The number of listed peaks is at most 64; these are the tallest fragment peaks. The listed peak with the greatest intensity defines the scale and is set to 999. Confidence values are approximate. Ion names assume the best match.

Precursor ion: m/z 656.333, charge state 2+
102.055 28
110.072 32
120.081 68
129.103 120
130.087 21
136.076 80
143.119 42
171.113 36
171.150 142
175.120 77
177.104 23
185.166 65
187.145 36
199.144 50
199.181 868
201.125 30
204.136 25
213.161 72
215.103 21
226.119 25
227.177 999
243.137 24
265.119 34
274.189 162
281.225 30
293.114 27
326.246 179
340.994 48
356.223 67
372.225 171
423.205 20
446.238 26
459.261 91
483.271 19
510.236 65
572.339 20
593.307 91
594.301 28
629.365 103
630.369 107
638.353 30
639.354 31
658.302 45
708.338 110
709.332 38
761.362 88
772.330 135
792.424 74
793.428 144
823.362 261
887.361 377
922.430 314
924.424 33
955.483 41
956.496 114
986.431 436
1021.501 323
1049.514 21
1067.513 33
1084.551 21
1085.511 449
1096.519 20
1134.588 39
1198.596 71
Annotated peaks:
175.120  y1 +R
423.205  y3 +TM(ox)
510.236  y4 +S
772.330  y6 +DF
887.361  y7 +D
986.431  y8 +V
227.177  b2 +IL
326.246  b3 +V
446.238  y4-CH4SO
593.307  y5-CH4SO
708.338  y6-CH4SO
823.362  y7-CH4SO
922.430  y8-CH4SO
1021.501  y9-CH4SO
1134.588  y10-CH4SO
199.181  a2
171.150  int. VV-CO
185.166  int. LV-CO
199.144  int. VV
213.161  int. LV
215.103  int. VD
120.081  imm(F)
Suggested sequence: ILVVDDFSTM(ox)R (confidence 90%)
Modifications: oxidation on M10
Molecular formula: C57H94N14O19S
Calculated mass: 1310.6540 Da
Cleavages seen: 7 of 10
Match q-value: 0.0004
Source protein: Response regulator (C3Y92_11525, A0A4P6HM72)
Neutral mass: 1310.651 Da
Stretches of unproven order: D6-F7, T9-M10
Further peaks fit a co-eluting peptide: LLEYYGLSPAGK (2+), giving y2 204.136, b3 356.223, y4 372.225, y5 459.261, y6 572.339, y7 629.365, y8 792.424

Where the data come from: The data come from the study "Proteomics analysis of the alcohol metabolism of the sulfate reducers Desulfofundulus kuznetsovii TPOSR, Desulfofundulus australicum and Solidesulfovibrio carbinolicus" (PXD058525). Sample details: material: cells; genotype: wild type; treatment: electron donor: methanol; dose: 20 mM; medium: sulfate basal medium with cobalt and vitamin B12; time: mid-exponential phase. For digestion, trypsin was used. Which instrument and fragmentation? Orbitrap Exploris 480 and HCD.